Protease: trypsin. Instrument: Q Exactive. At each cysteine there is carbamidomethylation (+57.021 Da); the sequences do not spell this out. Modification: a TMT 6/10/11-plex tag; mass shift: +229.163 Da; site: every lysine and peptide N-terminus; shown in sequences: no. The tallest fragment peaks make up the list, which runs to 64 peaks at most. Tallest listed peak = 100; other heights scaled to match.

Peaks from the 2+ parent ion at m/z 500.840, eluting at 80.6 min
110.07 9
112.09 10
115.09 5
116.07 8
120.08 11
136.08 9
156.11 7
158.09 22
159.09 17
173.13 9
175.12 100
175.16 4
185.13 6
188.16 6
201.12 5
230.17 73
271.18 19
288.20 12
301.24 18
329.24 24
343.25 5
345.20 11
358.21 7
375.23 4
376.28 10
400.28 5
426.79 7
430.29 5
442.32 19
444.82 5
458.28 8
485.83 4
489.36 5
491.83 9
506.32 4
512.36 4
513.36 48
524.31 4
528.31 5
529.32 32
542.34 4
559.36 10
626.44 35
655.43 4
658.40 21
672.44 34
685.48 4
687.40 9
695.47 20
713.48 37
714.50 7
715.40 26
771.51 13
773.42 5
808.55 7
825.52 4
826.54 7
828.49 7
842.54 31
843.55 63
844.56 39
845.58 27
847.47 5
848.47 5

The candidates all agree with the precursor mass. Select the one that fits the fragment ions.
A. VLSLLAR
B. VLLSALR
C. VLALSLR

Pick C, VLALSLR. Totals of matched b and y ions: 5 for A, 7 for B and 10 for C.

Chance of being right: 98%
Fragment annotation: 175.12 [y1], 230.17 [intact tag], 513.36 [b3], 713.48 [b5], 626.44 [b4], 672.44 [y6], 329.24 [b1], 158.09 [y1-NH3], 695.47 [b5-H2O], 442.32 [b2], 271.18 [y2-NH3], 301.24 [a1], 288.20 [y2], 559.36 [y5], 112.09 [Imm-R-NH3], 491.83 [precursor-H2O²⁺], 173.13 [int. LS-CO], 808.55 [b6-H2O], 358.21 [y3-NH3], 185.13 [int. LA], 201.12 [int. LS], 685.48 [a5], 375.23 [y3]